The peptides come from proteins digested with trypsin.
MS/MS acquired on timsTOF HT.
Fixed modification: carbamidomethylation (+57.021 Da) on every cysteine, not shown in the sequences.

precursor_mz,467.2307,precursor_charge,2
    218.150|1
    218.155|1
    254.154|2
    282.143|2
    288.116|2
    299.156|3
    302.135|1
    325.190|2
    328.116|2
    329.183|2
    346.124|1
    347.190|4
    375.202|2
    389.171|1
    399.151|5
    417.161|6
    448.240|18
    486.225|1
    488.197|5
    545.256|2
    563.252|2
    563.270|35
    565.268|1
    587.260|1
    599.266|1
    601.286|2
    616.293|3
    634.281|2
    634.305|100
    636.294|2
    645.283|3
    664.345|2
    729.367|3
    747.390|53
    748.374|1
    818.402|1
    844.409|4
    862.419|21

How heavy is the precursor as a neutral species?
932.447 Da; that is (m/z − 1.00728) times 2.

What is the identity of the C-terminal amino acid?
Lysine, written K.

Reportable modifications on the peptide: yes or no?
Nope.

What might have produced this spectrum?
ADLADTEAK
Confidence in the match: 99%

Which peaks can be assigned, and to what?
ion	m/z
y6	634.305
y7	747.390
y5	563.270
y8	862.419
y4	448.240
int. ADTE	417.161
y8-H2O	844.409
y3	347.190
y7-H2O	729.367
y6-H2O	616.293
y3-H2O	329.183
y5-H2O	545.256
y5++	282.143
int. DTE-H2O	328.116
int. TEA	302.135
int. DTE	346.124
y2	218.150
b5	486.225
b6	587.260